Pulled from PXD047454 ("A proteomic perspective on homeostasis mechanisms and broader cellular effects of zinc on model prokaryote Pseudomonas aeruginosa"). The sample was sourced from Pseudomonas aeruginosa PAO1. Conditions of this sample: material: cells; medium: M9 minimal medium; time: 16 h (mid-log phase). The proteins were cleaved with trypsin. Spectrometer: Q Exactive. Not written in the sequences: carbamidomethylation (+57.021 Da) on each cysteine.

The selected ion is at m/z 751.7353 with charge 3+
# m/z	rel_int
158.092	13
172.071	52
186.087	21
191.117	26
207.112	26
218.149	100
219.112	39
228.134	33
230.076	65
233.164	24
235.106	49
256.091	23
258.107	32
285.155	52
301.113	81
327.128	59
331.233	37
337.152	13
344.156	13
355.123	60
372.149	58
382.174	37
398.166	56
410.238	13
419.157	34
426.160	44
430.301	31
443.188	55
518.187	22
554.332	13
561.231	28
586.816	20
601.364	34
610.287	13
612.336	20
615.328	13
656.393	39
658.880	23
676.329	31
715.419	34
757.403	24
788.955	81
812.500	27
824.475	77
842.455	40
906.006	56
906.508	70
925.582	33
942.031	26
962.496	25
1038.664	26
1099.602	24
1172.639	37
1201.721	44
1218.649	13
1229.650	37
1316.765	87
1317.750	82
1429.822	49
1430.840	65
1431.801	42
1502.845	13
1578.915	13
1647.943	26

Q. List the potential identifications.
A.
#1 AADNAYAFIDYLLRPEVIAK (99%)

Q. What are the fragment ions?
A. y2 = 218.149 | y3 = 331.233 | y4 = 430.301 | y6 = 656.393 | y7 = 812.500 | y8 = 925.582 | y9 = 1038.664 | y10 = 1201.721 | y10^2 = 601.364 | y11 = 1316.765 | y11^2 = 658.880 | y12 = 1429.822 | y12^2 = 715.419 | y13^2 = 788.955 | y14 = 1647.943 | y14^2 = 824.475 | y15^2 = 906.006 | b3 = 258.107 | b4 = 372.149 | b5 = 443.188 | b4-17 = 355.123 | b5-17 = 426.160 | a4 = 344.156 | internal NA-28 = 158.092 | internal NA = 186.087 | internal AF-28 = 191.117 | internal AY-28 = 207.112 | internal AF = 219.112 | internal DN = 230.076 | internal AY = 235.106 | internal ADN = 301.113 | internal YAF = 382.174 | y15^2 iso1 = 906.508
Apparently also in the isolation window: GNLVAVISDGTAILGLGNLGPLASKPVM(+15.99)EGK [z=4] - b2 = 172.071 | b3 = 285.155 | b6 = 554.332 | y6 = 676.329 | y9 = 962.496 | y12 = 1229.650